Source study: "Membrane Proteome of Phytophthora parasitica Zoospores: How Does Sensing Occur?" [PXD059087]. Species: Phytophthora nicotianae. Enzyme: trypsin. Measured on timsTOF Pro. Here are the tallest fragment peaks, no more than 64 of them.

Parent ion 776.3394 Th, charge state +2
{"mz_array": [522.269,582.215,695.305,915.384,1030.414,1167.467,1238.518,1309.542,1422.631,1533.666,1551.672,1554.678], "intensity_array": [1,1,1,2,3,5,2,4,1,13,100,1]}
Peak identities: 522.269 b5; 582.215 y4; 695.305 y5; 915.384 y7; 1030.414 y8; 1167.467 y9; 1238.518 y10; 1309.542 y11; 1422.631 y12; 1551.672 precursor
Peptide matches:
* ELAAHDGYLSC(cam)C(cam)R (confidence 90%)
Modifications: carbamidomethylation on C11 and carbamidomethylation on C12
Calculated mass: 1550.6606 Da
Error: +2.4 ppm
Backbone bonds with an ion: 8 of 12
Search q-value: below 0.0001
Order not shown by the fragments: G7-Y8, S10-R13